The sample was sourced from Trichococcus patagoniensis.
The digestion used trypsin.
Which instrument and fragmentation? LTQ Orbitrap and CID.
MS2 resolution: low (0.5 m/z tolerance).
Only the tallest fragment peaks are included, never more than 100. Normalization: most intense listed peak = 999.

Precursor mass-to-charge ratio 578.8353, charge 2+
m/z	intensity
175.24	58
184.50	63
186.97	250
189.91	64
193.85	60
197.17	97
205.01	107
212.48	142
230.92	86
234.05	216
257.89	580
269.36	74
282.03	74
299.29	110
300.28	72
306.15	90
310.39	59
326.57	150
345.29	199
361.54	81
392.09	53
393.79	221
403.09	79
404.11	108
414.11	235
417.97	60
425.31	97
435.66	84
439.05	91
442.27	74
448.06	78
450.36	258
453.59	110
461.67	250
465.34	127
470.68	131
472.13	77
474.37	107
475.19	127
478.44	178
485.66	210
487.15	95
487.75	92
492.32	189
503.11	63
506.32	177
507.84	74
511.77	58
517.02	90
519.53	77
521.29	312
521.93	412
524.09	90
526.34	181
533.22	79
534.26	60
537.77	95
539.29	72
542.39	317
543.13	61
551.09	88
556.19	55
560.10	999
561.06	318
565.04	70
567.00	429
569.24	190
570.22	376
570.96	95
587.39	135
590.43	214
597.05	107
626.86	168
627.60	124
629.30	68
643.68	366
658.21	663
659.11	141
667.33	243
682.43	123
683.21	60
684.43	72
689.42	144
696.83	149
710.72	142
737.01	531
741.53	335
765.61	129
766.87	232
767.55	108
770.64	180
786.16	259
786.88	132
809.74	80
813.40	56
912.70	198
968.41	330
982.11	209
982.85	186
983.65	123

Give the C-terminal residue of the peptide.
Residue: arginine (R).

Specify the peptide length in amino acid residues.
It has 11 residues.

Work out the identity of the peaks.
b2 (186.97), b3 (257.89), y7^2 (393.79), y8^2 (450.36), y9^2 (485.66), y10^2 (521.29), y6 (658.21), y6 isotope (659.11), y7 (786.16)

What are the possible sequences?
1. DAALKALEVAR: 99%